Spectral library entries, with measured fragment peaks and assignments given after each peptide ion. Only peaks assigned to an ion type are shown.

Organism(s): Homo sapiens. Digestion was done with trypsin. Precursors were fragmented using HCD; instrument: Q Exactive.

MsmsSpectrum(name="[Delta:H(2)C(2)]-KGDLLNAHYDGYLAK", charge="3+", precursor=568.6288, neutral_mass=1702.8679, masses=[110.072, 129.102, 147.113, 130.086, 605.796, 829.409, 218.150, 597.283, 136.076, 721.387, 563.288, 155.118, 738.415, 562.955, 687.327, 678.815, 650.351, 666.345, 483.737, 438.240, 551.321, 577.285, 429.727, 423.224, 336.119, 966.470, 440.250, 536.307, 553.336, 331.233, 519.770, 229.118, 200.139, 327.167, 201.124, 310.139, 511.257, 744.370, 735.861, 1151.549, 710.421, 127.123, 775.379, 499.180, 735.361, 449.203, 519.257, 286.140, 334.175, 1038.521, 412.254, 342.203, 228.135, 301.128, 525.340, 101.107, 1037.512, 209.103, 743.871], heights=[100.0, 65.1, 62.3, 51.5, 46.8, 44.0, 43.1, 39.3, 35.0, 32.3, 29.0, 27.1, 26.0, 25.0, 25.0, 24.1, 19.9, 19.8, 17.8, 17.7, 16.4, 16.2, 15.6, 14.7, 14.7, 13.2, 13.2, 12.4, 12.0, 10.9, 10.8, 10.0, 9.9, 9.7, 7.9, 7.3, 6.5, 5.6, 5.6, 5.3, 5.3, 5.2, 5.2, 4.9, 4.9, 4.8, 4.6, 4.6, 4.2, 3.9, 3.8, 3.8, 3.6, 3.6, 3.6, 3.5, 3.4, 3.4, 3.4], annotation=["Imm-H", "y1-H2O", "y1", "y1-NH3", "b11++", "y7", "y2", "b11-NH3++", "Imm-Y", "b7-NH3", "parent-NH3+++ 13C", "b1", "b7", "parent-NH3+++", "b12++", "b12-NH3++", "b6-NH3", "y6", "y8++", "b8++", "y5", "b10++", "b8-NH3++", "b4-NH3", "internal YDG", "y8", "b4", "b5-NH3", "b5", "y3", "b9++", "internal DL", "y2-H2O", "b3", "y2-NH3", "b3-NH3", "b9-NH3++", "b13++ 13C", "b13-NH3++ 13C", "y10", "a7", "a1", "y14++", "internal YDGY", "b13-NH3++", "internal DGYL", "y9++", "internal GDL", "internal GYL", "y9 13C", "a4", "internal DLL", "internal LN", "internal HY", "a5", "Imm-K", "y9", "internal AH", "b13++"])
Estimated probability: 0.90